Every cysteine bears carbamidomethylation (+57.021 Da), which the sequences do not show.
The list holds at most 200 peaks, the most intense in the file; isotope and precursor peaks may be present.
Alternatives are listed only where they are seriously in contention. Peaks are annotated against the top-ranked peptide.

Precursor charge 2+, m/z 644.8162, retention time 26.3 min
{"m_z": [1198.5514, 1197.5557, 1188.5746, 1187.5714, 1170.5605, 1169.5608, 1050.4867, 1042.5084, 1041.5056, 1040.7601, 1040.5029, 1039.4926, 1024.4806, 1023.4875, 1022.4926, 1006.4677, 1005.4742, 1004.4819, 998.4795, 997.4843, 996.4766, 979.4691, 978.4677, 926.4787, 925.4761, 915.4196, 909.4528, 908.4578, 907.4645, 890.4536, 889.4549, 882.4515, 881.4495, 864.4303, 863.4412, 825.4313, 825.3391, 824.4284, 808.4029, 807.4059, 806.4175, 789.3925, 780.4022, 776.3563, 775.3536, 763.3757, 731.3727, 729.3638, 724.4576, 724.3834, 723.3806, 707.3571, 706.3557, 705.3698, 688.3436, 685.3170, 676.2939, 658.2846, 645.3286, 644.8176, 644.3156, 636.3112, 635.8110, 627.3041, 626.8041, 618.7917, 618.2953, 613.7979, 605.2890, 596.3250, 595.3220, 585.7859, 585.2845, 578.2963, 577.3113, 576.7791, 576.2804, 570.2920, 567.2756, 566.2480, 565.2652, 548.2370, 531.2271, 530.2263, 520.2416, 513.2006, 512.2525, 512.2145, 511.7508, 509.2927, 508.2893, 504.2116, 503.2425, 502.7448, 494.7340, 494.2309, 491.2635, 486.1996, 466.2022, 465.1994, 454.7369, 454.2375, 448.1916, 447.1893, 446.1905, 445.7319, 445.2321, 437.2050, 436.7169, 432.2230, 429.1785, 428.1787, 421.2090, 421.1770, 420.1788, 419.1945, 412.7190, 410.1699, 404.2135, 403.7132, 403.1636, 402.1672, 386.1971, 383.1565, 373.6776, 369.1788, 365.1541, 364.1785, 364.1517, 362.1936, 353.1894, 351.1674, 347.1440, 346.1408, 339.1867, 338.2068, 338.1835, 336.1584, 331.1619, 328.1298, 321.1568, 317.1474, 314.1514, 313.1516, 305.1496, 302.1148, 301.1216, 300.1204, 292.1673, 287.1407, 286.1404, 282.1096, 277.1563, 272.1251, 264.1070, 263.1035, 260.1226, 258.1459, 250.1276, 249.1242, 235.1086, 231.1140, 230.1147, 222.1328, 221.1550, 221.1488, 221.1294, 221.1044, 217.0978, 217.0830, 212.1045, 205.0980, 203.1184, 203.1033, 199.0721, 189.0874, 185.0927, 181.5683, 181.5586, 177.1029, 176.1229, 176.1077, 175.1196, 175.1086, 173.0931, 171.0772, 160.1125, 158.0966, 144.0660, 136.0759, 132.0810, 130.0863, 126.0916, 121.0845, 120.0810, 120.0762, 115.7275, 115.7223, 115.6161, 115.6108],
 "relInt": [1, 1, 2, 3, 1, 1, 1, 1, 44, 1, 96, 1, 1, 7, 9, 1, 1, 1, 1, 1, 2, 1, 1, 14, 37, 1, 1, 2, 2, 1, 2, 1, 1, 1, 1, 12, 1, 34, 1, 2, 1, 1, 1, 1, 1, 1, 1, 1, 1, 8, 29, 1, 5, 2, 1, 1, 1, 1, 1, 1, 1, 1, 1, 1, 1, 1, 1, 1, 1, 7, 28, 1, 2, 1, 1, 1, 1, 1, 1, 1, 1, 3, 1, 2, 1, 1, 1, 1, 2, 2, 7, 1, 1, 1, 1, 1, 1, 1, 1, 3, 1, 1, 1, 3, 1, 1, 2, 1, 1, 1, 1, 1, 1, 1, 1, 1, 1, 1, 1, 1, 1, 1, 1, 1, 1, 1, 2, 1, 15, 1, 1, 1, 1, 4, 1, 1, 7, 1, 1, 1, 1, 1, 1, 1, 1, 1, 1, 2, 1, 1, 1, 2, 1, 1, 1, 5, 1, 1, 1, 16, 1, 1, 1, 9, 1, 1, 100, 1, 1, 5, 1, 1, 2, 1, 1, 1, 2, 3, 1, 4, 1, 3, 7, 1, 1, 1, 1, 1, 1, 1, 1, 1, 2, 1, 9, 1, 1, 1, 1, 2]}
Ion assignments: 175.1196 is y1, 338.1835 is y2, 508.2893 is y3, 595.3220 is y4, 723.3806 is y5, 362.1936 is y5(2+), 824.4284 is y6, 412.7190 is y6(2+), 925.4761 is y7, 1040.5029 is y8, 1187.5714 is y9, 249.1242 is b2, 364.1517 is b3, 465.1994 is b4, 566.2480 is b5, 321.1568 is y2-17, 491.2635 is y3-17, 577.3113 is y4-18, 578.2963 is y4-17, 705.3698 is y5-18, 706.3557 is y5-17, 353.1894 is y5-18(2+), 806.4175 is y6-18, 807.4059 is y6-17, 403.7132 is y6-18(2+), 907.4645 is y7-18, 454.2375 is y7-18(2+), 1022.4926 is y8-18, 511.7508 is y8-18(2+), 1169.5608 is y9-18, 585.2845 is y9-18(2+), 231.1140 is b2-18, 346.1408 is b3-18, 447.1893 is b4-18, 548.2370 is b5-18, 676.2939 is b6-18, 221.1294 is a2, 336.1584 is a3, 437.2050 is a4, 635.8110 is precursor-18(2+), 644.8176 is precursor(2+), 175.1086 is internal TT-28, 185.0927 is internal TT-18, 189.0874 is internal DT-28, 199.0721 is internal DT-18, 203.1033 is internal TT, 212.1045 is internal TQ-18, 217.0830 is internal DT, 230.1147 is internal TQ, 235.1086 is internal FD-28, 258.1459 is internal SK[+42.0106], 263.1035 is internal FD, 313.1516 is internal TTQ-18, 317.1474 is internal TQS, 331.1619 is internal TTQ, 421.2090 is internal SK[+42.0106]Y, 446.1905 is internal DTTQ, 120.0810 is Imm-F, 126.0916 is Imm-K(ac)-17, 136.0759 is Imm-Y, 121.0845 is Imm-F 13C, 176.1229 is y1 13C, 222.1328 is a2 13C, 250.1276 is b2 13C, 264.1070 is internal FD 13C, 339.1867 is y2 13C, 347.1440 is b3-18 13C, 365.1541 is b3 13C, 404.2135 is y6-18(2+) 13C, 448.1916 is b4-18 13C, 454.7369 is y7-18(2+) 13C, 466.2022 is b4 13C, 509.2927 is y3 13C, 512.2525 is y8-18(2+) 13C, 585.7859 is y9-18(2+) 13C, 596.3250 is y4 13C, 636.3112 is precursor-18(2+) 13C, 707.3571 is y5-17 13C, 724.3834 is y5 13C, 808.4029 is y6-17 13C, 825.4313 is y6 13C, 926.4787 is y7 13C, 1023.4875 is y8-18 13C, 1041.5056 is y8 13C, 1042.5084 is y8 13C2, 1170.5605 is y9-18 13C, 1188.5746 is y9 13C
ID: TFDTTQSK[+42.0106]YR
Confidence: firm
PTMs: acetylation on K8 | Error: +6.4 ppm | Cleavages seen: 9 of 9 | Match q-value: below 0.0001 | Protein: Hexokinase-2 (HXK2, P04807) | Position in protein: 104-113 | Taxon: Saccharomyces cerevisiae | Measured neutral mass: 1287.618 Da | Residues whose order the peaks leave open: none

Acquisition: This one is from Saccharomyces cerevisiae. The study measures how much alanine is wrongly incorporated into yeast proteins when cells express one of 57 alanine tRNAs with altered anticodons. Each strain carries a single-copy plasmid with one tRNA variant under doxycycline induction, and the proteome is analysed by LC-MS/MS to detect substitutions of the codon-specified amino acid by alanine. Sample details: material: cells; medium: medium lacking leucine and uracil. Peptides were produced with trypsin as the protease. The spectra come from Orbitrap Eclipse, and fragmentation was by HCD.